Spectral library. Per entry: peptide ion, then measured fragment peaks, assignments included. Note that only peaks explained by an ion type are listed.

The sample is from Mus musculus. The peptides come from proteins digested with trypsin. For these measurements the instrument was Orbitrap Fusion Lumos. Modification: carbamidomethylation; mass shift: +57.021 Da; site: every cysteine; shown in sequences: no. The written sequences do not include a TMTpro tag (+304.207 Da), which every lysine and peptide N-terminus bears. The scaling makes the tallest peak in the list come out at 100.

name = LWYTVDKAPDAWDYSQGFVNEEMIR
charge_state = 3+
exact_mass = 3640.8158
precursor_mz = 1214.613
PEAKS
[120.080,6] <immonium F>
[136.075,12] <immonium Y>
[158.092,6] <y1-17>
[159.091,9] <immonium W>
[175.118,40] <y1>
[213.086,11] <internal-PD>
[216.097,7] <internal-SQ>
[244.092,5] <internal-NE>
[271.176,9] <y2-17>
[284.123,13] <internal-APD>
[288.202,8] <y2>
[305.213,64] <cleaved tag>
[373.134,10] <internal-NEE>
[373.150,6] <internal-DAW>
[390.302,41] <a1>
[418.297,100] <b1>
[419.242,23] <y3>
[548.285,29] <y4>
[576.381,15] <a2>
[585.229,9] <internal-PDAWD>
[604.376,46] <b2>
[677.327,6] <y5>
[716.426,8] <internal-DKAP>
[739.443,7] <a3>
[767.440,25] <b3>
[774.344,15] <y6-17>
[791.371,10] <y6>
[850.474,6] <b4-18>
[868.487,19] <b4>
[890.440,8] <y7>
[899.501,8] <b10^2+>
[949.542,6] <b5-18>
[967.558,6] <b5>
[1037.508,5] <y8>
[1082.581,32] <b6>
[1094.526,31] <y9>
[1205.568,5] <y10-17>
[1222.584,12] <y10>
[1309.617,26] <y11>
[1472.678,89] <y12>
[1514.884,14] <b7>
[1585.922,12] <b8>
[1587.703,21] <y13>
[1773.788,5] <y14>
[1844.819,44] <y15>
[2170.148,11] <b13>
Probability: 0.99